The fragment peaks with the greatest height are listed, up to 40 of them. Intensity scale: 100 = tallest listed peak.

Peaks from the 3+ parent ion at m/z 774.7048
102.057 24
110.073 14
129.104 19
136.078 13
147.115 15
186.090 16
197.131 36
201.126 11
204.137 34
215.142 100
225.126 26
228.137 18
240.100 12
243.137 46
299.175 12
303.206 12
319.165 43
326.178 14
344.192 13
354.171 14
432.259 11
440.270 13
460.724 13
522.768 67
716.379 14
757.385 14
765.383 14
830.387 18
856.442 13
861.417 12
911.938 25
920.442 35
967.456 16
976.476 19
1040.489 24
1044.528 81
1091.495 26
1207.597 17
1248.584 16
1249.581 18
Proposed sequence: ELEQTYDHVTSVGM(+15.99)FEHVGK
Reliability: 0.99
Runners-up: none found
Modifications: oxidation on M14
Calculated monoisotopic mass: 2321.0634 Da
Precursor mass error: +12.5 ppm
Explained intensity: 53%
Measured neutral mass: 2321.093 Da
Stretches of unproven order: E1-L2, E3-Q4, Y6-V9, T10-V12, G13-M14, F15-E16
Peak labels: 147.115 y1, 204.137 y2, 303.206 y3, 440.270 y4, 716.379 y6, 920.442 y8, 460.724 y8^2, 1207.597 y11, 861.417 y15^2, 911.938 y16^2, 1040.489 y18^2, 243.137 b2, 129.104 y1-18, 856.442 y8-64, 967.456 y17-17^2, 225.126 b2-18, 354.171 b3-18, 102.057 a1, 215.142 a2, 201.126 internal VT, 110.073 H immonium, 136.078 Y immonium

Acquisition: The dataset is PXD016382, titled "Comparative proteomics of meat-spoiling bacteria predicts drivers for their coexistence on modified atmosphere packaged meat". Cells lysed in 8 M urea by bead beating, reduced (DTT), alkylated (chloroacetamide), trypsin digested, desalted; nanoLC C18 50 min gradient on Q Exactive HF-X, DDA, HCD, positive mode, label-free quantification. Experimental condition: material: bacterial cells; medium: meat simulation medium; time: exponential growth phase. Proteolysis: trypsin. Setup: Q Exactive HF-X, HCD.